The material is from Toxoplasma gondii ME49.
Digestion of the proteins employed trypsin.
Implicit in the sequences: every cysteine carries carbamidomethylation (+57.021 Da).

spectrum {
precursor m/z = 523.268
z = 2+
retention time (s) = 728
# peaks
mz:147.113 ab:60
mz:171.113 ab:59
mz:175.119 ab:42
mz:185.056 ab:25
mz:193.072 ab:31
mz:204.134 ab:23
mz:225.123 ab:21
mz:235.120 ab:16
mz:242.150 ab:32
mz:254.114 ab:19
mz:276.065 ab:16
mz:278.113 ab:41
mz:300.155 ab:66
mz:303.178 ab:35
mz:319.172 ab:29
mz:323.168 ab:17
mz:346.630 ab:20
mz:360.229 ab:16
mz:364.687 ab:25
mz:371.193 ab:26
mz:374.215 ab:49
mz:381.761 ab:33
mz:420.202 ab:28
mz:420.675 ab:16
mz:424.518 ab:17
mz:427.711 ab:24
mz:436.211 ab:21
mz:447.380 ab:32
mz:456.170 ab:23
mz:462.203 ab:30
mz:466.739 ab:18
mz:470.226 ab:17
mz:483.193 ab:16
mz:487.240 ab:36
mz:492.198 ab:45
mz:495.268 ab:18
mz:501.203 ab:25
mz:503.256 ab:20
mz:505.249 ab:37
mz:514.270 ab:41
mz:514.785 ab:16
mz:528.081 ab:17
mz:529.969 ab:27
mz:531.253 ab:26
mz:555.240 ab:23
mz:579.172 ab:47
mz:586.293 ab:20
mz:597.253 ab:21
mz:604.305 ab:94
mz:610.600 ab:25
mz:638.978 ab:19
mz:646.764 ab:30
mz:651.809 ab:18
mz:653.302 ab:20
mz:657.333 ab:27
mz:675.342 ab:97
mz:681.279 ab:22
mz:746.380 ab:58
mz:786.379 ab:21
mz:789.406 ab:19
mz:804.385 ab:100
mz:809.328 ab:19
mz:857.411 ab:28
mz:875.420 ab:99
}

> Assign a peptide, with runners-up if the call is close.
AVEAATEAAGR (99%)

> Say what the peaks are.
171.113 (b2), 175.119 (y1), 300.155 (b3), 303.178 (y3), 364.687 (y8-H2O²⁺), 371.193 (b4), 374.215 (y4), 503.256 (y5), 586.293 (y6-H2O), 604.305 (y6), 657.333 (y7-H2O), 675.342 (y7), 746.380 (y8), 857.411 (y9-H2O), 875.420 (y9)